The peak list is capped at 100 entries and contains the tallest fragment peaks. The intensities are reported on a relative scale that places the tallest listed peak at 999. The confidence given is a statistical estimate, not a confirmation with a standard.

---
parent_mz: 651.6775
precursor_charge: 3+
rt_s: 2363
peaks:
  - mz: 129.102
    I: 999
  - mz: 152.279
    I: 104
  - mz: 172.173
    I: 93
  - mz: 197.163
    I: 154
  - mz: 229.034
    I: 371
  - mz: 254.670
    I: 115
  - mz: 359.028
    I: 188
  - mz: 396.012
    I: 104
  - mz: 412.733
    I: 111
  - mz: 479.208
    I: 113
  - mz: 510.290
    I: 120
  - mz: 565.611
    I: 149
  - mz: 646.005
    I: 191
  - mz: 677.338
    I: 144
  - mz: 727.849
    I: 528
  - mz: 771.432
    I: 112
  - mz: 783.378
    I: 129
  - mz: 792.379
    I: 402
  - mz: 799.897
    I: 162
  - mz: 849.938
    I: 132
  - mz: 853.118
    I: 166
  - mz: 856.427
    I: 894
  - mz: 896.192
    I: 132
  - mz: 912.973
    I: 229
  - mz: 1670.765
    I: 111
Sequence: KIKETYGDTEAIC(cam)RRL
Assignment confidence: fairly high, 90%
PTMs: carbamidomethylation on C13
Formula: C83H141N25O27S
Share of listed intensity explained: 44%
Bonds covered: 5 of 15
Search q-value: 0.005
Organism: Homo sapiens
Residues whose order the peaks leave open: Y6-L16
Peak labels: 646.01: precursor-NH3^3; 677.34: y11^2; 727.85: y12^2; 771.43: y6-NH3; 783.38: y13-H2O^2; 792.38: y13^2; 856.43: y14^2; 912.97: y15^2

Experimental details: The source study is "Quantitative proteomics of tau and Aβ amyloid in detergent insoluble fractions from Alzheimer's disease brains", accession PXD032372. The sample analysed here came from Homo sapiens. Enzyme used for proteolysis: Lys-N. Peptides were fragmented with HCD and the spectra were recorded on Orbitrap Eclipse.